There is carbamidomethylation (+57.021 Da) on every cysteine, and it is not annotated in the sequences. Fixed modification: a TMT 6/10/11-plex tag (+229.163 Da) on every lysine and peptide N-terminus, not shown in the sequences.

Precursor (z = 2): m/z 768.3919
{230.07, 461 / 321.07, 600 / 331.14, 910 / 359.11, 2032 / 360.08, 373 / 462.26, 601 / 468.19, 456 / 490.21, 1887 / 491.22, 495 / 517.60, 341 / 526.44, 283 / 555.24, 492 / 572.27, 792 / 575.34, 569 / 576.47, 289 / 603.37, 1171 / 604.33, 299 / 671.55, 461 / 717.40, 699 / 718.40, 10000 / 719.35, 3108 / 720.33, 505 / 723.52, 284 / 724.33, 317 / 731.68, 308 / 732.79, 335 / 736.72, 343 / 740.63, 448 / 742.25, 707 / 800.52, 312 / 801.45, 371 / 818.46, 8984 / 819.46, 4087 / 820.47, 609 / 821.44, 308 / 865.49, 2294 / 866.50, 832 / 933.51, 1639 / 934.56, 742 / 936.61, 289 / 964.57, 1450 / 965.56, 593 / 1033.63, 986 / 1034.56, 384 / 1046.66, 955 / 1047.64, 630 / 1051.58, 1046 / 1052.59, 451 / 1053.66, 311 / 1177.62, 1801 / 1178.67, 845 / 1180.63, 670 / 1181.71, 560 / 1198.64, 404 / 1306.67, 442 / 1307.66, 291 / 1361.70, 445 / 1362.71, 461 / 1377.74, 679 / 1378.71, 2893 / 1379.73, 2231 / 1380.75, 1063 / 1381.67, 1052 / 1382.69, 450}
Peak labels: y_4 = 572.27; y_6 = 818.46; y_7 = 933.51; y_8 = 1046.66; y_9 = 1177.62; b_1 = 359.11; b_2 = 490.21; b_3 = 603.37; b_4 = 718.40; b_5 = 865.49; b_6 = 964.57; b_7 = 1051.58; b_8 = 1198.64; b_9 = 1361.70; y_3-NH3 = 468.19; y_4-NH3 = 555.24; y_6-H2O = 800.52; y_6-NH3 = 801.45; b_7-H2O = 1033.63; b_8-H2O = 1180.63; a_1 = 331.14; a_2 = 462.26; a_3 = 575.34; a_6 = 936.61; b_1 M+1 = 360.08; b_2 M+1 = 491.22; b_3 M+1 = 604.33; b_4 M+1 = 719.35; y_6 M+1 = 819.46; b_5 M+1 = 866.50; y_7 M+1 = 934.56; b_6 M+1 = 965.56; b_7-H2O M+1 = 1034.56; y_8 M+1 = 1047.64; b_7 M+1 = 1052.59; y_9 M+1 = 1178.67; b_8-H2O M+1 = 1181.71; b_9 M+1 = 1362.71
Sequence: EMIDFVSFYR
Estimated probability: 99%
Chemical formula: C69[13C]4H107N14[15N]O19S
Monoisotopic mass: 1534.7693 Da
Explained intensity: 77%
Bonds covered: 9 of 9
Source protein: Photosystem II lipoprotein Psb27 (PCAL00307_LOCUS5419, A0A7S3ZPN6)
Position in protein: 68-77
Species: Pelagomonas calceolata
Precursor neutral mass: 1534.769 Da
Order not shown by the fragments: none

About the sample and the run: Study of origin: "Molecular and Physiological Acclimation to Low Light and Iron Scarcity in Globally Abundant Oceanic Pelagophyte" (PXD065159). The sample under study is from Pelagomonas calceolata. The study examines how the marine pelagophyte Pelagomonas calceolata acclimates to combined iron and light limitation. Cultures grown at high or low light and iron replete, deplete, or iron-resupplied were sampled at day and night for TMT-labelled proteomics, pooled into five TMT 10-plex sets with internal reference channels and fractionated by high-pH chromatography. Cell pellets lysed, proteins reduced, alkylated, trypsin digested, C18 desalted, TMT10plex labelled with pooled reference channels, five sets fractionated by high-pH C18 and analysed on an LTQ Orbitrap Velos. The sample: strain: CCMP1756; material: cells; medium: Aquil synthetic seawater; mixed conditions: iron replete, deplete and resupply at high and low light, day and night, plus pooled reference; fraction: 4. Protein digestion was performed with trypsin. Run on LTQ Orbitrap Velos, fragmented with CID. MS2 resolution: low (0.5 m/z tolerance).